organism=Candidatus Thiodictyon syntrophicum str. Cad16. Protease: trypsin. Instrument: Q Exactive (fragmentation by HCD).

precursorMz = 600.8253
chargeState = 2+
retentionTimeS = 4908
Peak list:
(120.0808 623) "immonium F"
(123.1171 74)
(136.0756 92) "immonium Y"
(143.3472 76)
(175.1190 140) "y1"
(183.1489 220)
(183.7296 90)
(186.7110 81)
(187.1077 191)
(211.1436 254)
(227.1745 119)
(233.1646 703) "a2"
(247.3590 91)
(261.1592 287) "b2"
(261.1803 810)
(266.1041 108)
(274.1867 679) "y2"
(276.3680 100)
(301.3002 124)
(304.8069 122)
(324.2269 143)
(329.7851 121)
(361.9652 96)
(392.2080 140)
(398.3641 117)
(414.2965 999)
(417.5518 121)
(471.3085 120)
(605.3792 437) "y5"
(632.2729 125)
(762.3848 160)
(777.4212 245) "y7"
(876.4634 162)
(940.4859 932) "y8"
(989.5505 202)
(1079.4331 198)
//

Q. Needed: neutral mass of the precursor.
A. 1199.636 Da, calculated as (m/z − 1.00728) × 2.

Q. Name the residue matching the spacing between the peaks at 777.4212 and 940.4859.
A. The spacing of 163.0647 matches tyrosine (Y), whose residue mass is 163.0633.

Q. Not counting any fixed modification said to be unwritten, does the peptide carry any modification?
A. No.

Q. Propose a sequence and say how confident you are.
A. IFYGDFLAVR, firm

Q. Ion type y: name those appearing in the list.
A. y1, y2, y5, y7 and y8.

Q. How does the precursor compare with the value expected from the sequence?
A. Referenced to the computed m/z of 600.8242, the error is +1.8 ppm.

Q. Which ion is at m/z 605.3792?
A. The annotation at m/z 605.3792 is y5, which stands for the last 5 residues (FLAVR), charge 1+.

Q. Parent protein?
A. Phosphate ABC transporter ATP-binding protein (THSYN_30845, A0A2K8UIF4), residues 29 to 38.